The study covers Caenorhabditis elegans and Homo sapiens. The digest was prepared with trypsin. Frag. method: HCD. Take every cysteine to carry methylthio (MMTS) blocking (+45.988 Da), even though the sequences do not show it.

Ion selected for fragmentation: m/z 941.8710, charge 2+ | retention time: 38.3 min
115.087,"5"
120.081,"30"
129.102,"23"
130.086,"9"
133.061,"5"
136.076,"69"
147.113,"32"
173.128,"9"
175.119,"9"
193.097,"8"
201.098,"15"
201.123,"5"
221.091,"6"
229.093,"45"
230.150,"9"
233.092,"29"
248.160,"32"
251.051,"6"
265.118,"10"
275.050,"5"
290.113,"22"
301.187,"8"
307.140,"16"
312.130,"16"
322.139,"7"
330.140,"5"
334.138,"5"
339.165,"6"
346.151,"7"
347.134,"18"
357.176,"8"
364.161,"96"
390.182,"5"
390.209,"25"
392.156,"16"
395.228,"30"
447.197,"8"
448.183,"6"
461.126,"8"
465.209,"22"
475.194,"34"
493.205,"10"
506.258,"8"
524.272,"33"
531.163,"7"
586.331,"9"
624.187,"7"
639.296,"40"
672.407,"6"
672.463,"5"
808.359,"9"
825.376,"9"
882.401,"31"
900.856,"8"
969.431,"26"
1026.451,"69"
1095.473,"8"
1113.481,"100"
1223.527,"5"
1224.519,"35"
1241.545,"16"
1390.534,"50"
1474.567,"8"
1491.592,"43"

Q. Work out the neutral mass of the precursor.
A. In daltons, 1881.727, from (m/z − 1.00728) × 2.

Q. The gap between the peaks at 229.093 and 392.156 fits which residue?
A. The spacing comes out at 163.063. That corresponds to tyrosine (Y), residue mass 163.063.

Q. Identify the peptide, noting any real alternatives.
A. GGGGYTCQSGSGWDEFTK
Estimated confidence: 0.99
Other candidates: none found

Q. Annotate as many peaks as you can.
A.
147.113: y1
248.160: y2
395.228: y3
524.272: y4
639.296: y5
825.376: y6
882.401: y7
969.431: y8
1026.451: y9
1113.481: y10
1241.545: y11
1390.534: y12
1491.592: y13
229.093: b4
392.156: b5
493.205: b6
129.102: y1-H2O
130.086: y1-NH3
230.150: y2-H2O
506.258: y4-H2O
808.359: y6-NH3
1095.473: y10-H2O
1223.527: y11-H2O
1224.519: y11-NH3
1474.567: y13-NH3
475.194: b6-H2O
624.187: b7-H2O
201.098: a4
364.161: a5
465.209: a6
193.097: int. GY-CO
221.091: int. GY
251.051: int. TC
265.118: int. YT
322.139: int. GYT
120.081: imm F
136.076: imm Y

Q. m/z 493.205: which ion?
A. At m/z 493.205 the ion is b6, which denotes the first 6 residues (GGGGYT), charge 1+.

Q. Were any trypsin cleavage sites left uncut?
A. It has none.